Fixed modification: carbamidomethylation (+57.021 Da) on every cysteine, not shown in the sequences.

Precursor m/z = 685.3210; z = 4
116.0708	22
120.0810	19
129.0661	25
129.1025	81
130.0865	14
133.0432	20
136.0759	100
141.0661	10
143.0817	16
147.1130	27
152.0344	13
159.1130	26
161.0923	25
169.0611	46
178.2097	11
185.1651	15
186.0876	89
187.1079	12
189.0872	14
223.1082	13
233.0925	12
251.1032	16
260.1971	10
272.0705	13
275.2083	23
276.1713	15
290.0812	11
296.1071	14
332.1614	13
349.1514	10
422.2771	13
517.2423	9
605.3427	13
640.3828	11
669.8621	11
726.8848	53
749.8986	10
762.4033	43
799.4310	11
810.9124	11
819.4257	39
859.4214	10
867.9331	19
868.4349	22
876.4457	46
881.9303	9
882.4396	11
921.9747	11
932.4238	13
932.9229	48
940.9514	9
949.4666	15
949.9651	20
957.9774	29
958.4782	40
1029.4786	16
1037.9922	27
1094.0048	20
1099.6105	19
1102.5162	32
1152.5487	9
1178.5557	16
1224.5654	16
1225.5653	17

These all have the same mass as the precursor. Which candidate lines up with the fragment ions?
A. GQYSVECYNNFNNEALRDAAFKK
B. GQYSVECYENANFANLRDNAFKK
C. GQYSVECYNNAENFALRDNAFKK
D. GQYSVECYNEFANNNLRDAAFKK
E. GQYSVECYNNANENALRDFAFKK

Option E: GQYSVECYNNANENALRDFAFKK.

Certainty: secure, 99%
Peaks accounted for:
120.0810 immonium F
129.1025 y1-H2O
130.0865 y1-NH3
133.0432 immonium C(cam)
136.0759 immonium Y
147.1130 y1
159.1130 internal SV-CO
169.0611 b2-NH3
186.0876 b2
187.1079 internal SV
223.1082 internal YS-CO
233.0925 internal YS-H2O
251.1032 internal YS
272.0705 internal EC-H2O
275.2083 y2
276.1713 internal FK
290.0812 internal EC
349.1514 b3
422.2771 y3
517.2423 b5-H2O
605.3427 y10^2+
640.3828 y5
669.8621 y11^2+
726.8848 y12^2+
762.4033 y13^2+
810.9124 y14-NH3^2+
819.4257 y14^2+
867.9331 y15-NH3^2+
868.4349 y15-NH3^2+ isotope
876.4457 y15^2+
949.4666 y16-NH3^2+
949.9651 y16-NH3^2+ isotope
957.9774 y16^2+
958.4782 y16^2+ isotope
1029.4786 y17-NH3^2+
1037.9922 y17^2+
1094.0048 y18-NH3^2+
1102.5162 y18^2+